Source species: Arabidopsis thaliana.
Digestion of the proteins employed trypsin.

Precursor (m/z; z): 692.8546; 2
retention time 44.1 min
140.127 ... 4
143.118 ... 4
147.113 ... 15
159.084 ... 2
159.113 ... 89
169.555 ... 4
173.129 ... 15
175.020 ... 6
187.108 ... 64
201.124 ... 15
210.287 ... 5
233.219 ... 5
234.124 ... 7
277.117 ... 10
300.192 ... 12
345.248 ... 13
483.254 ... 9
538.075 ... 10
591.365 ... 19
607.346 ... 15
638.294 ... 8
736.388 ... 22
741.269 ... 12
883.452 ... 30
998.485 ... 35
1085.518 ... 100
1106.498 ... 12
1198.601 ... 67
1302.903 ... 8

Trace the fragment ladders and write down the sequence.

A precursor at m/z 692.8546 with charge 2+ means a neutral mass of 1383.695 Da.

From the C-terminus, the y series, with water plus one proton (19.018) as its origin:
y1 147.113: +128.095 = K
y3 345.248: +198.135 = perhaps V + V
y5 607.346: +262.098 = a gap that may be D + F, or M + M (this step gives no order)
y6 736.388: +129.042 = E
y7 883.452: +147.064 = F
y8 998.485: +115.033 = D
y9 1085.518: +87.033 = S
y10 1198.601: +113.083 = L/I
From the final y ion to the whole peptide (MH+): 186.10 = a gap that may be S + V (this step gives no order)

The b series is read from the N-terminus and starts from a proton (1.007):
b2 187.108: +186.101 = a gap that may be S + V (this step gives no order)
b3 300.192: +113.084 = L/I

That gives <186.101>LSDFE<262.098><198.135>K; these steps do not settle the rest. L stands for leucine or isoleucine, which have the same mass.

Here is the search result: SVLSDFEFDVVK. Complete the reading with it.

186.101: SV, 186.100 by calculation
262.098: FD, 262.095 by calculation
198.135: VV, 198.137 by calculation
Whole peptide: calculated 1383.692 Da, measured 1383.695.

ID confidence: high
Ions assigned: 147.113 = y1 +K, 345.248 = y3 +VV, 607.346 = y5 +FD, 736.388 = y6 +E, 883.452 = y7 +F, 998.485 = y8 +D, 1085.518 = y9 +S, 1198.601 = y10 +L, 187.108 = b2 +SV, 300.192 = b3 +L, 159.113 = a2, 173.129 = int. LS-28, 201.124 = int. LS, 277.117 = int. FE